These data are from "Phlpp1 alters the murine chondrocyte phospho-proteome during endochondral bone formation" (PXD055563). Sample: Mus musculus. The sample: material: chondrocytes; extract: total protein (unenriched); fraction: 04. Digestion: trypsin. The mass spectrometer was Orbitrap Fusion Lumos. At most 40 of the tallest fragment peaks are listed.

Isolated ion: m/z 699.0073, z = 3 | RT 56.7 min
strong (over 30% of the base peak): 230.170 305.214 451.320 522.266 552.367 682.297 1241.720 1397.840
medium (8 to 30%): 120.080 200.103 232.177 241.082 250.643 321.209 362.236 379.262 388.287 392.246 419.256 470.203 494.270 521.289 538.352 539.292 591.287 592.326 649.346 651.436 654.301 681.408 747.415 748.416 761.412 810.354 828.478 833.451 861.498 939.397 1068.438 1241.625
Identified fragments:
mz,ion
451.32,y1
552.37,y2
681.41,y3
828.48,y4
362.24,b1
522.27,b2
682.30,b3
810.35,b4
939.40,b5
1068.44,b6
494.27,a2
654.30,a3
200.10,int. AQ
120.08,immonium F
305.21,whole tag
Ranked matches:
1. (+304.21)-GC(+57.02)C(+57.02)QEEAQFETK(+304.21) - almost certain, 99%
Precursor mass error: -0.3 ppm
Share of listed intensity explained: 46%
Cleavages seen: 10 of 11
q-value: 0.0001
Neutral mass: 2094.000 Da